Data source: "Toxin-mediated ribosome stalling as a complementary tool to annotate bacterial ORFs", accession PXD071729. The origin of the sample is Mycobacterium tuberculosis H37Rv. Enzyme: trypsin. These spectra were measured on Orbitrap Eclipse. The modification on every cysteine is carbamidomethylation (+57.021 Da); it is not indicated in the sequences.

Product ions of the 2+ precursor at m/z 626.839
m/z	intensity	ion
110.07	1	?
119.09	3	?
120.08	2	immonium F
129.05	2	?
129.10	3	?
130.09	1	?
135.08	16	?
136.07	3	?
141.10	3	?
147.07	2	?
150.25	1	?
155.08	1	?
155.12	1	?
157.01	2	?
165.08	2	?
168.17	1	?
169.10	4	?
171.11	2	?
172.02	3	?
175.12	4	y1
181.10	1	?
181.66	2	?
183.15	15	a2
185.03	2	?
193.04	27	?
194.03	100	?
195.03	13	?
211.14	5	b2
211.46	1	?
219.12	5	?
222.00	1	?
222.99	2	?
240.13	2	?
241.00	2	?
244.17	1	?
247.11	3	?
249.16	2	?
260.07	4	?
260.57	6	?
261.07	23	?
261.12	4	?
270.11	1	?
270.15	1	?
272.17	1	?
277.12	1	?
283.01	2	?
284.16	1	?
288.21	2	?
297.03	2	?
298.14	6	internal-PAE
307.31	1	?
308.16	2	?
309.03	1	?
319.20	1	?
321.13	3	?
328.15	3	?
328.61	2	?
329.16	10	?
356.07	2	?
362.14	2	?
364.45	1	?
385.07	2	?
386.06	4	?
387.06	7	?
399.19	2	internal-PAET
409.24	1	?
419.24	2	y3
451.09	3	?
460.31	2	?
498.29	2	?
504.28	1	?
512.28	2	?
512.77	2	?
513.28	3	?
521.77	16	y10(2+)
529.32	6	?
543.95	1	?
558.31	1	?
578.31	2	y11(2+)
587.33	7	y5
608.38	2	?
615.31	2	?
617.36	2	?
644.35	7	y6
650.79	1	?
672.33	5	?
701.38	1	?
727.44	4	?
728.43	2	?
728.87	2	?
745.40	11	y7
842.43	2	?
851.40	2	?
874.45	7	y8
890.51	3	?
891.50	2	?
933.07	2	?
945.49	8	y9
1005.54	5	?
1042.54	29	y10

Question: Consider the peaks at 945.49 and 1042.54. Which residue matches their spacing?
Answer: The step is 97.05; proline (P) has residue mass 97.05 and matches it.

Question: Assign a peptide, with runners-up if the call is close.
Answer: PLPAETGPAPFR, probability 0.99

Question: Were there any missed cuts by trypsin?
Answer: Count: 0.

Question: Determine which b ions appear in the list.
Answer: b2.

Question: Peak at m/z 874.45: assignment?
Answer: mz=874.45; ion=y8; description=the last 8 residues (ETGPAPFR), charge 1+

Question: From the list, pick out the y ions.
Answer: y1, y3, y5, y6, y7, y8, y9, y10 and y11.